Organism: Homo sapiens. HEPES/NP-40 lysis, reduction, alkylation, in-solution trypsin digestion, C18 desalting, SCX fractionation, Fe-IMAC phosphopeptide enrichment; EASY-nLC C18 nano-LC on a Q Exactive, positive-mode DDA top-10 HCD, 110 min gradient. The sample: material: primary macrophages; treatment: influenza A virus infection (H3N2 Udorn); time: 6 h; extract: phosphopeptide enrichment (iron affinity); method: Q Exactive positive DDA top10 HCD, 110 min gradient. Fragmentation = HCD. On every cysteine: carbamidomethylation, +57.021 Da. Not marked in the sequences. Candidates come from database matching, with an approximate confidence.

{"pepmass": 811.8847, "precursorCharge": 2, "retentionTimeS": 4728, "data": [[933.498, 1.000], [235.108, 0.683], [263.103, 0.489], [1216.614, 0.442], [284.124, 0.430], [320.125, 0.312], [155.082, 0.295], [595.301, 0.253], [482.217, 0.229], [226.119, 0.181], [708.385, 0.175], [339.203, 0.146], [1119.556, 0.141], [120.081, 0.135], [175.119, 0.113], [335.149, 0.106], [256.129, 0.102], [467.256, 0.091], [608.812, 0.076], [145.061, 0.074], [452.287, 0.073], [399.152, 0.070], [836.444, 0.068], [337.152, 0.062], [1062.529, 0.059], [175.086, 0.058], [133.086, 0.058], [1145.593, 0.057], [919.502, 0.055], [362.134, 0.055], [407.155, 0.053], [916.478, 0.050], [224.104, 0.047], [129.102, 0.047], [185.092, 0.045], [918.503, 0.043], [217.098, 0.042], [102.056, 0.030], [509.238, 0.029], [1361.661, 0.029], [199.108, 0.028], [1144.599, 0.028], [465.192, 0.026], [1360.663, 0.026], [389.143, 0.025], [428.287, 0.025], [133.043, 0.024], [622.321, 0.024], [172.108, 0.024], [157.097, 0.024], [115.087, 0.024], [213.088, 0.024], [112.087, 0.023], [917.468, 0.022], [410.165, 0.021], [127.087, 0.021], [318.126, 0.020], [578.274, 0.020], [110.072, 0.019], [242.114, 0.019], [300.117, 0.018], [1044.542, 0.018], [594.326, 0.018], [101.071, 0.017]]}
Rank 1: DFGSPGEPQIIFCR
Match confidence: high, 99%
Competing matches: none found
Modified residues: only the fixed ones; Calculated mass: 1621.7559 Da; Protein: Receptor-type tyrosine-protein phosphatase C (PTPRC, P08575); Location: 388-401; Species: Homo sapiens; Stretches of unproven order: D1-F2
Annotation:
mz,ion
933.498,y7
235.108,a2
263.103,b2
1216.614,y10
284.124,internal PGE
320.125,b3
155.082,internal PG
595.301,y4
482.217,y3
226.119,internal PQ
708.385,y5
339.203,internal PQI
1119.556,y9
120.081,F immonium
175.119,y1
335.149,y2
467.256,y7++
608.812,y10++
145.061,internal GS
452.287,internal PQII
836.444,y6
1062.529,y8
407.155,b4
916.478,y7-NH3
224.104,internal GSP-H2O
185.092,internal SP
102.056,E immonium
509.238,internal PGEPQ
1361.661,y12 iso1
465.192,y3-NH3
1360.663,y12
389.143,b4-H2O
133.043,C(cam) immonium
622.321,internal PGEPQI
157.097,internal SP-CO
112.087,R-NH3 immonium
127.087,internal PG-CO
318.126,y2-NH3
578.274,y4-NH3
242.114,internal GSP
101.071,Q immonium